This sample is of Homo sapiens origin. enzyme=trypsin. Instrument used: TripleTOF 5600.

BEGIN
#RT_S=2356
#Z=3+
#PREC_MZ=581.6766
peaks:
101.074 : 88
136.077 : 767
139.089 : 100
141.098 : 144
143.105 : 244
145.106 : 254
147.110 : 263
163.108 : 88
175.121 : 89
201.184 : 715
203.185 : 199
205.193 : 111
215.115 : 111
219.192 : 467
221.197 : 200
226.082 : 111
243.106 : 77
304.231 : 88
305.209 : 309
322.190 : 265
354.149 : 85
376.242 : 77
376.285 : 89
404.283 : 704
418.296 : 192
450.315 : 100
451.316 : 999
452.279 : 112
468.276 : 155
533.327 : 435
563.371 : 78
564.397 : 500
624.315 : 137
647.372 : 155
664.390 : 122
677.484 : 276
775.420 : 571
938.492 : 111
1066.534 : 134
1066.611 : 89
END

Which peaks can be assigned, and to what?
451.316: y1 +K[iTRAQ8plex]
564.397: y2 +L
677.484: y3 +L
404.283: b1 +[iTRAQ8plex]-V
533.327: b2 +E
647.372: b3 +N
775.420: b4 +Q
938.492: b5 +Y
1066.534: b6 +Q
376.285: a1
215.115: internal NQ-CO
243.106: internal NQ
136.077: Imm-Y
305.209: intact tag

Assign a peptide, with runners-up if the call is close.
[iTRAQ8plex]-VENQYQLLK[iTRAQ8plex]
Reliability: 99%